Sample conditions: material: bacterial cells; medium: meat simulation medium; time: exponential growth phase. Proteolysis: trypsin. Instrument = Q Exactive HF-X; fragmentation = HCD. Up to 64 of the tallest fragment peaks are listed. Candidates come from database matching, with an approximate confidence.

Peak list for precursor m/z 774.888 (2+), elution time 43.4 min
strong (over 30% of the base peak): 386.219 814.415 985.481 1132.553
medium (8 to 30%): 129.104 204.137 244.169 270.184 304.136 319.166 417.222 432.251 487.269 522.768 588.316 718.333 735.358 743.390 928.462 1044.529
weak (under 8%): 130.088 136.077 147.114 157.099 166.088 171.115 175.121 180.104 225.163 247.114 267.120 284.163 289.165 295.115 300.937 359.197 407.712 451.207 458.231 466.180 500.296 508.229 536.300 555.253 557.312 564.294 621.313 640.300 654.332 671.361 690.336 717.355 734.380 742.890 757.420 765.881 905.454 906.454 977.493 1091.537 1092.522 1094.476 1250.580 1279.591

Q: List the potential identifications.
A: IGVM[Oxidation]FGNPETTPGGR
Chance of being right: 99%
Competing matches: none

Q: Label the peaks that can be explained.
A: 814.415 y8, 386.219 y4, 985.481 y10, 1132.553 y11, 417.222 b4, 270.184 b3, 928.462 y9, 487.269 y5, 304.136 internal GVM[Oxidation], 588.316 y6, 129.104 internal GV-CO, 735.358 b7, 743.390 prec-CH4SO²⁺ M+1, 295.115 internal M[Oxidation]F, 466.180 internal M[Oxidation]FGN, 742.890 prec-CH4SO²⁺, 171.115 b2, 247.114 internal VM[Oxidation], 536.300 a5, 1279.591 y12, 451.207 internal GVM[Oxidation]F, 717.355 y7, 175.121 y1, 267.120 internal M[Oxidation]F-CO, 765.881 prec-H2O²⁺, 621.313 b6, 640.300 y12²⁺, 564.294 b5, 671.361 b7-CH4SO, 500.296 b5-CH4SO, 407.712 y8²⁺, 289.165 y3, 557.312 b6-CH4SO, 157.099 internal GV